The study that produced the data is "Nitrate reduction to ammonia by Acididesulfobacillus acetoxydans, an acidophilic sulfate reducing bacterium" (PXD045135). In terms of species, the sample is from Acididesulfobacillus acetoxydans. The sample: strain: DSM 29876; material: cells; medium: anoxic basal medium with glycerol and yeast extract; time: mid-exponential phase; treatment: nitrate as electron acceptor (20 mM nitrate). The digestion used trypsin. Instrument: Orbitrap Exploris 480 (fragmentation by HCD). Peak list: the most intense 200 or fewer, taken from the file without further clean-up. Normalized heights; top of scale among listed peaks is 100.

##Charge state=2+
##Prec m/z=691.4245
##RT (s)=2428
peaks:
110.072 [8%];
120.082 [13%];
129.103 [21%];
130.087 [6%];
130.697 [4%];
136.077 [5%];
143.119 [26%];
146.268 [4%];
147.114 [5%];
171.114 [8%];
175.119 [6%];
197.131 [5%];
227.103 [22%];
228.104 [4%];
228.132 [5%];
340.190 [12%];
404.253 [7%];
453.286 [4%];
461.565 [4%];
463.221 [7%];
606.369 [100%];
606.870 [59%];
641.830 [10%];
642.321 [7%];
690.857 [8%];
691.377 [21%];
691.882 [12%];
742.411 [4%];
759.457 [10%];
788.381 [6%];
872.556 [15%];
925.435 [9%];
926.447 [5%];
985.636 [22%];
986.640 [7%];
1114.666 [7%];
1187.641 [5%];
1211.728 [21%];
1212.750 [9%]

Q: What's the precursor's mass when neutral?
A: By the relation M = (m/z − 1.00728) × 2, M is 1380.834 Da.

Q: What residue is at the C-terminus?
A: Lysine, written K.

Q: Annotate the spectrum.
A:
147.114 → y1
404.253 → y3
759.457 → y6
872.556 → y7
985.636 → y8
1114.666 → y9
1211.728 → y10
606.369 → y10++
171.114 → b2
129.103 → y1-H2O
130.087 → y1-NH3
143.119 → a2
227.103 → int(PE)
340.190 → int(IPE)
228.104 → int(PE) M+1
606.870 → y10++ M+1
986.640 → y8 M+1

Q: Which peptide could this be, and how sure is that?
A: GIPELLELLKEK
How sure: secure

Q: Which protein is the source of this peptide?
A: PRC-barrel domain protein (DEACI_0527, A0A8S0VVP1), residues 79 to 90.

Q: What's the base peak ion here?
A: m/z: 606.369 | Ion: y10++ | Description: the last 10 residues (PELLELLKEK), charge 2+